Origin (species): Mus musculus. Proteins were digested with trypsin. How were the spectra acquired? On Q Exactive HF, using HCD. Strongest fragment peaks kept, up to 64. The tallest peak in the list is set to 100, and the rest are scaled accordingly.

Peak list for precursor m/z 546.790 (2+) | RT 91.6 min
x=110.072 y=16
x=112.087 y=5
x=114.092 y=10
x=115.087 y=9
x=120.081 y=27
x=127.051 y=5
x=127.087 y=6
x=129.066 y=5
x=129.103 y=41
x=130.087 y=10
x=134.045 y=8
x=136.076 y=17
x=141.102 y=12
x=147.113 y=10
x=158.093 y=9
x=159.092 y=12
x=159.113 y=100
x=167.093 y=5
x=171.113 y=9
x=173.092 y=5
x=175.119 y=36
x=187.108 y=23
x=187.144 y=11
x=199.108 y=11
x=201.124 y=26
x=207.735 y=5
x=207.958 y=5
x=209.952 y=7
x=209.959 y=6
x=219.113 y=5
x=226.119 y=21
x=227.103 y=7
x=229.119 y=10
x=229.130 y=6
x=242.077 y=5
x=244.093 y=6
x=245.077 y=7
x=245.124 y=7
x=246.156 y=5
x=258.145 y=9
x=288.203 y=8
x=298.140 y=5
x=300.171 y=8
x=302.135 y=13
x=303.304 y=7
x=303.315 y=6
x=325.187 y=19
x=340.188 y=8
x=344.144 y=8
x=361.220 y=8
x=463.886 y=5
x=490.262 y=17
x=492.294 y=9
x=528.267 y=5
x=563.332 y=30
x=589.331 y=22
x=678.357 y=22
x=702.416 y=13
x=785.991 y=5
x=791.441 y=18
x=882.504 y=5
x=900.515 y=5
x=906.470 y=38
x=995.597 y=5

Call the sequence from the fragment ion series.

The precursor, m/z 546.790 with charge state 2+, has neutral mass 1091.565 Da.

Reading from the C-terminal end, the y series starts at water plus a proton (19.018):
y1 175.119: +156.101 = R
y2 246.156: +71.037 = A
y4 492.294: +246.138 = a gap (could be F + V, in either order)
y5 563.332: +71.038 = A
y6 678.357: +115.025 = D
y7 791.441: +113.084 = L/I
y8 906.470: +115.029 = D
Last y ion to MH+: 186.10 = a gap (could be S + V, in either order)

b-ion series, N-terminus onward, starting at 1.007 (a proton):
b2 187.108: +186.101 = a gap (could be S + V, in either order)
b3 302.135: +115.027 = D

Partial sequence: [186.101 Da]DLDA[246.138 Da]AR. L is written for L/I.

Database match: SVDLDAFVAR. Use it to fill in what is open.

186.101 = SV (calculated 186.100)
246.138 = FV (calculated 246.137)
Its calculated mass is 1091.561 Da, and the precursor gives 1091.565.

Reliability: firm
Matched peaks: 112.09 R-NH3 immonium, 120.08 F immonium, 158.09 y(1)-NH3+, 159.11 a(2)+, 171.11 internal-VA, 175.12 y(1)+, 187.11 b(2)+, 201.12 internal-DL-CO, 219.11 internal-AF, 229.12 internal-DL, 229.13 y(2)-NH3+, 246.16 y(2)+, 302.14 b(3)+, 344.14 internal-DLD, 492.29 y(4)+, 563.33 y(5)+, 678.36 y(6)+, 791.44 y(7)+, 906.47 y(8)+